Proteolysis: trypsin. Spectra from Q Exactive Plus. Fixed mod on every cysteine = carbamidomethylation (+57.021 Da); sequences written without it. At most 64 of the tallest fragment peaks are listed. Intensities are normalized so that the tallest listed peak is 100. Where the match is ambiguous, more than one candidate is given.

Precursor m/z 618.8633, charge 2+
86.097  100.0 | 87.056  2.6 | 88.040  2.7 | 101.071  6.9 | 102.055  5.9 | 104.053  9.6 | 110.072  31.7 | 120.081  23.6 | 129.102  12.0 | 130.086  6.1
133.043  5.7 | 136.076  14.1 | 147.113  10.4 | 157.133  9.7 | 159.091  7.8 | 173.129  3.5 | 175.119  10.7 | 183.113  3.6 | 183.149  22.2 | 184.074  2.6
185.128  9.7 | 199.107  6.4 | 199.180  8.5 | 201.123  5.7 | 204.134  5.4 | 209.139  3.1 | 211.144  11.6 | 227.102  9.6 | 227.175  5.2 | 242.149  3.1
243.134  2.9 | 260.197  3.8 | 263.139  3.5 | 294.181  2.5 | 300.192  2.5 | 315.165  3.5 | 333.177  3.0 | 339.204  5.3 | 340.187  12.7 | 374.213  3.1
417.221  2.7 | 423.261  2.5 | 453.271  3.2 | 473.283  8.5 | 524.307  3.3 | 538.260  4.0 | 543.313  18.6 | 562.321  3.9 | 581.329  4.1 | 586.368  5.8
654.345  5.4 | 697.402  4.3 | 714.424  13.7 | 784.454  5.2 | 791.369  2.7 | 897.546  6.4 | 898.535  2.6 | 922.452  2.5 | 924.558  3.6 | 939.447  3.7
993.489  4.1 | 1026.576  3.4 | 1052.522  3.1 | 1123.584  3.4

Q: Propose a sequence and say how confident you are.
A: IPELLQPLEGK
Chance of being right: 0.99

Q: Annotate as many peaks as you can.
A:
L/I immonium	86.097
a2	183.149
y5	543.313
b3	340.187
y1-H2O	129.102
b2	211.144
y1	147.113
internal-PE	227.102
internal-LL-CO	199.180
Q immonium	101.071
internal-PE-CO	199.107
y8	897.546
y1-NH3	130.086
E immonium	102.055
y2	204.134
y6-NH3	654.345
internal-LQP	339.204
internal-LL	227.175
y7	784.454
internal-PELLQ	581.329
y10++	562.321
y3-H2O	315.165
y9	1026.576
b4	453.271
internal-LQ	242.149
y3	333.177
internal-EL	243.134